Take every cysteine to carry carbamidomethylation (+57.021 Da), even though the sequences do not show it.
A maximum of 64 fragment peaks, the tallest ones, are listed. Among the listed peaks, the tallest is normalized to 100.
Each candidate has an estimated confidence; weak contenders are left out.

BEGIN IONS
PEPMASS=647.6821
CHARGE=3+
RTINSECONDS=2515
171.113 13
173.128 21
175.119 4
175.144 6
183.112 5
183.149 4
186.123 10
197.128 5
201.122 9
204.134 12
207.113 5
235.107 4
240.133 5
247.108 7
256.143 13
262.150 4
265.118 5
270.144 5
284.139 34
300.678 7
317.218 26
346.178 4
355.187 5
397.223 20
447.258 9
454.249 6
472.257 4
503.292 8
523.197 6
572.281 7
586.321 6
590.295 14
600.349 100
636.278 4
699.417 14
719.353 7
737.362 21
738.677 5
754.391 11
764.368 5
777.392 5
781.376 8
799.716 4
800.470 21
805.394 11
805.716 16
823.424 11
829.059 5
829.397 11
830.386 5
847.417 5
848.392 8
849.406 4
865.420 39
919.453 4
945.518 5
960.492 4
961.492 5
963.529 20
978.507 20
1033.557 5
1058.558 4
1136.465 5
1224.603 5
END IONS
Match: KTLCSFQIYTVPWLGK [99%]
PTMs: only the fixed ones; Elemental formula: C92H141N21O23S; Calculated mass: 1940.0230 Da; Precursor error: +0.8 ppm; Residues the ladder does not order: K1-S5, G15-K16
Assigned peaks:
internal LG 171.11
internal TV-CO 173.13
internal TV-H2O 183.11
y2-H2O 186.12
internal VP 197.13
internal TV 201.12
y2 204.13
internal SF-CO 207.11
internal SF 235.11
internal YT-H2O 247.11
internal PW-CO 256.14
internal YT 265.12
internal PW 284.14
y5²⁺ 300.68
y3 317.22
internal PWL 397.22
y4 503.29
internal CSFQ 523.20
b5-H2O 572.28
b5 590.30
y5 600.35
y6 699.42
b6-H2O 719.35
b6 737.36
y7 800.47
b7-H2O 847.42
b7-NH3 848.39
b7 865.42
y8-H2O 945.52
b8-H2O 960.49
y8 963.53
b8 978.51
b10-H2O 1224.60

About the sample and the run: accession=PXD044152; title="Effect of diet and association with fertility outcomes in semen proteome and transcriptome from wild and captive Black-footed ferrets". Species: Mustela nigripes. Conditions of this sample: material: semen (pooled by diet group); method: C18 nanoLC 60 min, Orbitrap Exploris 480, data-dependent acquisition. For digestion, trypsin was used.